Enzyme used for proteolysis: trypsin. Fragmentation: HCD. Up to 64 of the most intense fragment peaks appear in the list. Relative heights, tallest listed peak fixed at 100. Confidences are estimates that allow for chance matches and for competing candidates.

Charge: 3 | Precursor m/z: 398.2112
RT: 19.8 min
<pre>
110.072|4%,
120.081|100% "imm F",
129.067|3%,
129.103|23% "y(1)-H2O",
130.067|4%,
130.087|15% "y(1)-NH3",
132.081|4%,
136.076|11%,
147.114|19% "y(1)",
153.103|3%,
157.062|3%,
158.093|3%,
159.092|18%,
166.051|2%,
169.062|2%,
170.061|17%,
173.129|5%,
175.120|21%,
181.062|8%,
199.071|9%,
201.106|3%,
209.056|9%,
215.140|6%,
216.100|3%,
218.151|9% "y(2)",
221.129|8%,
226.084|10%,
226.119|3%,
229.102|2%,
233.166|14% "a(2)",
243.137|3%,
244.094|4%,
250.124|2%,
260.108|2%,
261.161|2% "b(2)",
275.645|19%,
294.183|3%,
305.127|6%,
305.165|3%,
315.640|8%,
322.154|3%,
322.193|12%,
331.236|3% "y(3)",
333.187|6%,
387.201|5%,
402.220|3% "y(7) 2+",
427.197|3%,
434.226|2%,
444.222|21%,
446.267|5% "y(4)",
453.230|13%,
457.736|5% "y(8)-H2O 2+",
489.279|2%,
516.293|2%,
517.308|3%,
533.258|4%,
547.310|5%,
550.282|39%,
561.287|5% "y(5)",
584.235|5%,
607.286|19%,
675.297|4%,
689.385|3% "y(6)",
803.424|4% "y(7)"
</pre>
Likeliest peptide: FLENKDDIAK
Match confidence: 99%
PTMs: none | Molecular formula: C53H85N13O18 | Monoisotopic mass: 1191.6136 Da | Backbone bonds with an ion: 8 of 9 | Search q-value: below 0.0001